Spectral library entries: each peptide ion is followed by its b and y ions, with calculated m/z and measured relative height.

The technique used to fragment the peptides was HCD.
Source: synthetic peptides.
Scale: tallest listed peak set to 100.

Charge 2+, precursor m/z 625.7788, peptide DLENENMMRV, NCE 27
```text
1) 118.086 2 (y1)
2) 229.118 70 (b2)
3) 274.187 27 (y2)
4) 358.161 19 (b3)
5) 405.228 28 (y3)
6) 472.204 5 (b4)
7) 511.723 6 (y8^2+)
8) 536.268 21 (y4)
9) 567.239 2 (b9^2+)
10) 601.246 11 (b5)
11) 650.311 55 (y5)
12) 779.354 39 (y6)
13) 846.330 5 (b7)
14) 893.397 100 (y7)
15) 1022.439 89 (y8)
```

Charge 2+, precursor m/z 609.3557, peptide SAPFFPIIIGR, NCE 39
```text
1) 159.076 2 (b2)
2) 175.119 6 (y1)
3) 232.140 4 (y2)
4) 256.129 4 (b3)
5) 334.726 8 (y6^2+)
6) 345.224 5 (y3)
7) 408.261 2 (y7^2+)
8) 458.309 8 (y4)
9) 571.393 8 (y5)
10) 668.445 100 (y6)
11) 815.514 41 (y7)
12) 962.582 19 (y8)
13) 1059.635 9 (y9)
```

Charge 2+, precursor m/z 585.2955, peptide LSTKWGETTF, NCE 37
```text
1) 166.086 100 (y1)
2) 201.123 16 (b2)
3) 267.134 34 (y2)
4) 616.345 11 (b5)
5) 673.367 4 (b6)
6) 740.325 6 (y6)
7) 802.409 6 (b7)
8) 868.420 8 (y7)
9) 903.457 5 (b8)
10) 969.468 7 (y8)
11) 1056.500 7 (y9)
```